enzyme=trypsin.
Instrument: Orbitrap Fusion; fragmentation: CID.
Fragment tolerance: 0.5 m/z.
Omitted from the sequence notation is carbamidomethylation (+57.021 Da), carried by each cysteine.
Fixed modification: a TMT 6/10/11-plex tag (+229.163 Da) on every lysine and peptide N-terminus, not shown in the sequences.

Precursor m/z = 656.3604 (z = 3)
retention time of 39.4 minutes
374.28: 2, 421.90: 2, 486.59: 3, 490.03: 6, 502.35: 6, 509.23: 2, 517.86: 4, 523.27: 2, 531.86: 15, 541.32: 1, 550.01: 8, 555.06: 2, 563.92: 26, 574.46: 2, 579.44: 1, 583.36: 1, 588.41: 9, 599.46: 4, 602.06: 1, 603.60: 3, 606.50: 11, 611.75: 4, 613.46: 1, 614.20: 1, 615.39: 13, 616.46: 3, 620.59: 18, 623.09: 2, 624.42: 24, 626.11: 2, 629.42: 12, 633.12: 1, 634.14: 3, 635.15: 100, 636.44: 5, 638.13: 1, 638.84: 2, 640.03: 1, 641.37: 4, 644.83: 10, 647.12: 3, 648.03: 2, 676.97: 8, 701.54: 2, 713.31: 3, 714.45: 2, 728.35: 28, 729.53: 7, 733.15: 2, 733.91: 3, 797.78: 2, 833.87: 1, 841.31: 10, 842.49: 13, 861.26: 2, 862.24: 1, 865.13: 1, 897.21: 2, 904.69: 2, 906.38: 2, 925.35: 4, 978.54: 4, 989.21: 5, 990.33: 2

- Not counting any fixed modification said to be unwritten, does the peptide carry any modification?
  Yes (oxidation on M6).

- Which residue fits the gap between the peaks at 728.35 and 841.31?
  Here the gap is 112.96, a match for leucine or isoleucine (L/I) with its residue mass of 113.08.

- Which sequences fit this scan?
  * QQINEM(ox)HLLIQQAR [99%]

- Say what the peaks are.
  y4+ at 502.35; y5+ +I at 615.39; y6+ +L at 728.35; y7+ +L at 841.31; y8+ +H at 978.54; y8++ at 490.03; b3+ +QQI at 599.46; b4+ +N at 713.31; b5+ +E at 842.49; b8++ +M(ox)HL at 620.59; b9++ +L at 676.97; y5+ 13C at 616.46; b4+ 13C at 714.45; y6+ 13C at 729.53

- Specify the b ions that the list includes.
  b3, b4, b5, b8 and b9.

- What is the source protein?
  Exosome complex component 10 (EXOSC10, Q01780), residues 564 to 577.

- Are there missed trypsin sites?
  No missed cleavages.

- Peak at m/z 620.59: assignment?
  The peak at m/z 620.59 belongs to b8++, i.e. the first 8 residues (QQINEMHL), charge 2+.